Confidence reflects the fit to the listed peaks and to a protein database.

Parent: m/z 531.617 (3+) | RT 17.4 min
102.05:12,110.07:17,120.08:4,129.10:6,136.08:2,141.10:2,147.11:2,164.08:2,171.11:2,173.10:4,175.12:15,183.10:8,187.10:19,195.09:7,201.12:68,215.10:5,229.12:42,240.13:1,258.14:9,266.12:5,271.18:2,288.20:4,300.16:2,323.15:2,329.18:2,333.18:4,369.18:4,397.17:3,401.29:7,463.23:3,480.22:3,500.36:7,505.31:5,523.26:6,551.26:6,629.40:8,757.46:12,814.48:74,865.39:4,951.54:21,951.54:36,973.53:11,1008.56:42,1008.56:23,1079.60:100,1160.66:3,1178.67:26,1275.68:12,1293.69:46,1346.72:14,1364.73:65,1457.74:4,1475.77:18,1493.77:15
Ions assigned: 175.12 -> y1, 288.20 -> y2, 401.29 -> y3, 500.36 -> y4, 629.40 -> y5, 757.46 -> y6, 814.48 -> y7, 951.54 -> y8, 1008.56 -> y9, 1079.60 -> y10, 1178.67 -> y11, 1293.69 -> y12, 1364.73 -> y13, 1493.77 -> y14, 229.12 -> b2, 300.16 -> b3, 271.18 -> y2-NH3, 1160.66 -> y11-H2O, 1275.68 -> y12-H2O, 1346.72 -> y13-H2O, 1475.77 -> y14-H2O, 397.17 -> b4-H2O, 201.12 -> a2, 171.11 -> internal VA, 195.09 -> internal GH, 215.10 -> internal DV, 266.12 -> internal AGH, 323.15 -> internal HGQ, 102.05 -> immonium E, 110.07 -> immonium H
Sequences that fit: {"VEADVAGHGQEVLIR": "99%"}
Mods: none
Formula: C68H113N21O23
Intensity explained: 81%
Precursor neutral mass: 1591.829 Da
Residues the ladder does not order: none

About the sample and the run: Proteolytic enzyme: trypsin.